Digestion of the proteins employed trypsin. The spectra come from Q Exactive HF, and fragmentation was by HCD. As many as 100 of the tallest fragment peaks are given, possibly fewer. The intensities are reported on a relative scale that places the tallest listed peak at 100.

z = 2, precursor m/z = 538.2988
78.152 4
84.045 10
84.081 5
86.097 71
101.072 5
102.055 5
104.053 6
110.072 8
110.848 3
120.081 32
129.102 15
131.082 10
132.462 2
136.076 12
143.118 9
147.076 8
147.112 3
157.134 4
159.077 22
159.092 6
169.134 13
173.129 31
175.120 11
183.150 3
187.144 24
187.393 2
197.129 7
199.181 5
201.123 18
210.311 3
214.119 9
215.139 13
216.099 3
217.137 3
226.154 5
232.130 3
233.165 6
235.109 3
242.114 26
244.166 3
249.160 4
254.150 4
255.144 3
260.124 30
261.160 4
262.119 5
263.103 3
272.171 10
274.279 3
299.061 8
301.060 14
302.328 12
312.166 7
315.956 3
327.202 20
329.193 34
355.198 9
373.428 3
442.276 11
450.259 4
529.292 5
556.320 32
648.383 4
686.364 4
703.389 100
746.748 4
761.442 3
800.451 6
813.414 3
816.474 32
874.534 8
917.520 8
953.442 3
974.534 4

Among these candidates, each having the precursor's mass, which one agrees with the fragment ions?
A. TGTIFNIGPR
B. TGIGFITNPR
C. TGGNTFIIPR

A
Series b and y, matched ions: 11 for A, 5 for B and 6 for C.

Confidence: 0.99
Annotation: 703.389 is y6; 86.097 is imm(L/I); 329.193 is y3; 120.081 is imm(F); 816.474 is y7; 556.320 is y5; 260.124 is b3; 242.114 is b3-H2O; 187.144 is internal TI-CO; 159.077 is b2; 215.139 is internal TI; 442.276 is y4; 175.120 is y1; 272.171 is y2; 131.082 is a2; 355.198 is b4-H2O; 917.520 is y8; 197.129 is internal TI-H2O; 312.166 is y3-NH3; 233.165 is internal IF-CO; 529.292 is precursor-H2O++; 262.119 is internal FN; 974.534 is y9; 261.160 is internal IF; 686.364 is y6-NH3; 450.259 is y8-H2O++; 255.144 is y2-NH3; 232.130 is a3